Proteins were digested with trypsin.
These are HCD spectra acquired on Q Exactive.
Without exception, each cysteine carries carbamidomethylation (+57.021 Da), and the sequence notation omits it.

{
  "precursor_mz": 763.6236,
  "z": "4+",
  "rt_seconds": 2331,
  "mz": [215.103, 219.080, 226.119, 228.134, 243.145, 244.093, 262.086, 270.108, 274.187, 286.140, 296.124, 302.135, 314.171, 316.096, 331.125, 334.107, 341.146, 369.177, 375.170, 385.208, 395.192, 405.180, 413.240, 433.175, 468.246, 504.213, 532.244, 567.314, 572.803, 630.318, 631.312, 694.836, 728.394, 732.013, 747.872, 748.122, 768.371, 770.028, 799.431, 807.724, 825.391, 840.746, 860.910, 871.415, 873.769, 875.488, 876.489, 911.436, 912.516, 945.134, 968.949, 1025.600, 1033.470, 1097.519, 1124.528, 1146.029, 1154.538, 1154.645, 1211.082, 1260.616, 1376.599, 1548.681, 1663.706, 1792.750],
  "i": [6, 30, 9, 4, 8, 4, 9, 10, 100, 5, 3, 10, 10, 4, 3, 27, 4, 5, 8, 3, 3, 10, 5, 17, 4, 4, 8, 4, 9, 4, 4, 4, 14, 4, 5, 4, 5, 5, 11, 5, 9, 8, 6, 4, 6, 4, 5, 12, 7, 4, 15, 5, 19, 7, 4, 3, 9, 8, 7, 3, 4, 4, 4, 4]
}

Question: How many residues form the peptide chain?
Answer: It has 26 residues.

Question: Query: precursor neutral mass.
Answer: Multiplying (m/z − 1.00728) by 4 gives a neutral mass of 3050.465 Da.

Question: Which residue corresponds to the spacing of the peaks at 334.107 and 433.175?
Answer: A residue mass of 99.068, that of valine (V), matches the observed gap of 99.068.

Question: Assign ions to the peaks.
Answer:
mz,ion
274.19,y2+
572.80,y9++
630.32,y10++
694.84,y11++
768.37,y12++
825.39,y13++
860.91,y14++
911.44,y15++
968.95,y16++
1033.47,y17++
1097.52,y18++
732.01,y18+++
1154.54,y19++
770.03,y19+++
1211.08,y20++
807.72,y20+++
1260.62,y21++
840.75,y21+++
873.77,y22+++
945.13,y24+++
219.08,b2+
334.11,b3+
433.18,b4+
532.24,b5+
631.31,b6+
1146.03,y19-NH3++
270.11,b3-CH4SO+
316.10,b3-H2O+
369.18,b4-CH4SO+
468.25,b5-CH4SO+
567.31,b6-CH4SO+
405.18,a4+
215.10,int. DV
228.13,int. IN
243.15,int. NK
286.14,int. ADV
314.17,int. DVV
385.21,int. ADVV
413.24,int. DVVV

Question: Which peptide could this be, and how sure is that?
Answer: {"M[+15.9949]ADVVVINKEDTANFEDIEEVREN[+0.9840]VR": "secure"}